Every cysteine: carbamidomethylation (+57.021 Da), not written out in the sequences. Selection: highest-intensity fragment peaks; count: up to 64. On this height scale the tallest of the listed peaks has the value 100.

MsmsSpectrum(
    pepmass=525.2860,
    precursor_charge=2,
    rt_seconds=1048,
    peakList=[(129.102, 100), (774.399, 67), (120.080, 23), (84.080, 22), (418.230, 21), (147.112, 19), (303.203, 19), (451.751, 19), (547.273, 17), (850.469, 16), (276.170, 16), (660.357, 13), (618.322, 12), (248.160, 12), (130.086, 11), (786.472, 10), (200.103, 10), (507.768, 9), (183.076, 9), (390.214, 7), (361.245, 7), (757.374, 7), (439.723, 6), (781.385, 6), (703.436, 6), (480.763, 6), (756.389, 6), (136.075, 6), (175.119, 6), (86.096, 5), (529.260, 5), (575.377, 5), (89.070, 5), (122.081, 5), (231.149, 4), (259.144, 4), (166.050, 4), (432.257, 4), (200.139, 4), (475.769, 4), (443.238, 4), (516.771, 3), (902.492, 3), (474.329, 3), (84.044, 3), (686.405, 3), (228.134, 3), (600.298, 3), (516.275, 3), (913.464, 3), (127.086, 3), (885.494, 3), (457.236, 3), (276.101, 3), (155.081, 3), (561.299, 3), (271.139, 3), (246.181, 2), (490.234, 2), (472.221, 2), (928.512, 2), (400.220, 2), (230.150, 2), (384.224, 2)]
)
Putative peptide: AQM(ox)QTIITK, probability 99%
Mods: oxidation on M3
Elemental formula: C44H80N12O15S
Calculated monoisotopic mass: 1048.5587 Da
Precursor mass error: -1.2 ppm
Explained intensity: 43%
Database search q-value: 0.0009
Order not fixed by the main ion series: A1-Q2
Fragment matches:
  147.112 y1
  248.160 y2
  361.245 y3
  474.329 y4
  575.377 y5
  703.436 y6
  850.469 y7
  200.103 b2
  129.102 y1-H2O
  130.086 y1-NH3
  230.150 y2-H2O
  686.405 y6-NH3
  786.472 y7-CH4SO
  480.763 y8-H2O(2+)
  183.076 b2-NH3
  516.771 prec-NH3(2+)
  490.234 int. M(ox)QTI
  84.044 Q-NH3 immonium
  84.080 K-NH3 immonium
  86.096 L/I immonium

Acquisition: The biological material was derived from Lathyrus oleraceus. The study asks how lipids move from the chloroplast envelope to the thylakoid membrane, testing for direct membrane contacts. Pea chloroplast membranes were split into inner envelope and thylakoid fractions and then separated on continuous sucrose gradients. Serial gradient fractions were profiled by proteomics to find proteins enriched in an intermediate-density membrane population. Sample conditions: material: chloroplast membrane fraction; extract: sucrose gradient membrane fraction, in-gel tryptic digest. Proteins were cut into peptides with trypsin. What were the spectra measured on? Orbitrap Eclipse.